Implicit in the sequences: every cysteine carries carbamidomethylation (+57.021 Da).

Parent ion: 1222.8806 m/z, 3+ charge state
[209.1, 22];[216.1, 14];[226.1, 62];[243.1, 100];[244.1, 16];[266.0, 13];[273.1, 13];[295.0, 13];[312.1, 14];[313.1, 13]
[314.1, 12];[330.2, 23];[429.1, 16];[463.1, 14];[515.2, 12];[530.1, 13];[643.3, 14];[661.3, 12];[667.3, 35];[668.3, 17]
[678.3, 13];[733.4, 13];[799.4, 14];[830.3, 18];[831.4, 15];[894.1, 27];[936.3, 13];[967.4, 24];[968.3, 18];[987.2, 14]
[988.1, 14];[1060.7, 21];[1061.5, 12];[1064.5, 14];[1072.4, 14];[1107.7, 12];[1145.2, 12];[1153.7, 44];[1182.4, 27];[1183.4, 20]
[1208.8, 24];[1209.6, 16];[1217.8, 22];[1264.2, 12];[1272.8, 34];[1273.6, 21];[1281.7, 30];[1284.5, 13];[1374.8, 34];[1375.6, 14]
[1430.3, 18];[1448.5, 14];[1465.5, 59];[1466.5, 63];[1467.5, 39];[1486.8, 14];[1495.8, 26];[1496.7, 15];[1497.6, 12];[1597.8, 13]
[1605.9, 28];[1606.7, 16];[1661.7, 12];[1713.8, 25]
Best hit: NQSQGYNQWQQGQFWGQK[Label:13C(6)15N(2)]PWSQHYHQGYY
P(correct): 0.99
Could also be: none
Mods: a heavy SILAC label on K18; Molecular formula: C162[13C]6H216N46[15N]2O47; Matched intensity: 46%; Backbone bonds with an ion: 14 of 28; From protein: Heterogeneous nuclear ribonucleoprotein U (HNRNPU, Q00839); Organism: Homo sapiens; Order not fixed by the main ion series: N1-Q2, Q4-G5, N7-Q13, G16-K18, P19-W20, S21-Q22, Q26-G27
Ion assignments: 530.1 -> y(4); 667.3 -> y(5); 830.3 -> y(6); 967.4 -> y(7); 1182.4 -> y(9); 1465.5 -> y(11); 733.4 -> y(11)²⁺; 894.1 -> y(14)²⁺; 987.2 -> y(15)²⁺; 1060.7 -> y(16)²⁺; 243.1 -> b(2); 330.2 -> b(3); 515.2 -> b(5); 678.3 -> b(6); 1661.7 -> b(27)²⁺; 1448.5 -> y(11)-NH3; 226.1 -> b(2)-NH3; 312.1 -> b(3)-H2O; 661.3 -> b(6)-NH3; 668.3 -> y(5) 13C; 968.3 -> y(7) 13C; 1183.4 -> y(9) 13C; 1466.5 -> y(11) 13C

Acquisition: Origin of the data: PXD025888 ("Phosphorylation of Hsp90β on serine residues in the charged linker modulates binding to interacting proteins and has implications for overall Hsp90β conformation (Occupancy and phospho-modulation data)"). Sample organism: Homo sapiens. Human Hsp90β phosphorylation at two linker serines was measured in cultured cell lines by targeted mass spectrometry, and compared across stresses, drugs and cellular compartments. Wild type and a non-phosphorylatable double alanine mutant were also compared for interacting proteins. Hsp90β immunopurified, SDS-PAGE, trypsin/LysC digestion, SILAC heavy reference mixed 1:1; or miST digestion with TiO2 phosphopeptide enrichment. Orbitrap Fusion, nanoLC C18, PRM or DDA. Data were collected on Orbitrap Fusion. MS2 resolution: low (0.5 m/z tolerance).